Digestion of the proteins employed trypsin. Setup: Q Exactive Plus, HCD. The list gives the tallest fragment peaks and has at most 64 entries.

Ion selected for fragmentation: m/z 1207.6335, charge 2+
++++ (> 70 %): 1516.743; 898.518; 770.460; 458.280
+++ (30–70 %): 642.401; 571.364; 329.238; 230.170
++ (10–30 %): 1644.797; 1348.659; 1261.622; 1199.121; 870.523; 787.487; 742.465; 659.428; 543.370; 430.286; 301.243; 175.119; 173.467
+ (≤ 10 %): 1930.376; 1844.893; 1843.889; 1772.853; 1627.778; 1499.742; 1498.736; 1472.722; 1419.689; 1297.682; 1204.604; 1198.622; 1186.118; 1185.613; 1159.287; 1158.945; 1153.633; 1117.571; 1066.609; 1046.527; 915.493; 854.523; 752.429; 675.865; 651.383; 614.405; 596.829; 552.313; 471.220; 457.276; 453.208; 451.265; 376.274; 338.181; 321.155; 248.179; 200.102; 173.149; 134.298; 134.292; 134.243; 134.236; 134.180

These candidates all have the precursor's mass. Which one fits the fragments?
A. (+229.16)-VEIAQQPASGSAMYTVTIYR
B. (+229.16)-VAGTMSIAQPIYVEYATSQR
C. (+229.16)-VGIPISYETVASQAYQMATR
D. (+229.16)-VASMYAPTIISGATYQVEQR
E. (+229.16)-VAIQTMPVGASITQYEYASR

A
Matches among the b and y ions: 26 for A, 2 for B, 2 for C, 2 for D and 3 for E.

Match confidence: 99%
Ions assigned:
- y1, 175.12
- AQ internal, 200.10
- tag ion, 230.17
- a1, 301.24
- y2-NH3, 321.16
- b1, 329.24
- y2, 338.18
- a2, 430.29
- y3, 451.27
- b2, 458.28
- PASGSA internal, 471.22
- a3, 543.37
- y4, 552.31
- b3, 571.36
- a4, 614.41
- b4, 642.40
- y5, 651.38
- a5, 742.47
- y6, 752.43
- b5, 770.46
- a6, 870.52
- b6, 898.52
- y7, 915.49
- y8, 1046.53
- b8, 1066.61
- y9, 1117.57
- b9, 1153.63
- precursor-H2O^2, 1198.62
- precursor-NH3^2, 1199.12
- y10, 1204.60
- y11, 1261.62
- b11, 1297.68
- y12, 1348.66
- y13, 1419.69
- y14-H2O, 1498.74
- y14-H2O iso1, 1499.74
- y14, 1516.74
- y15-NH3, 1627.78
- y15, 1644.80
- y16, 1772.85
- y17, 1843.89
- y17 iso1, 1844.89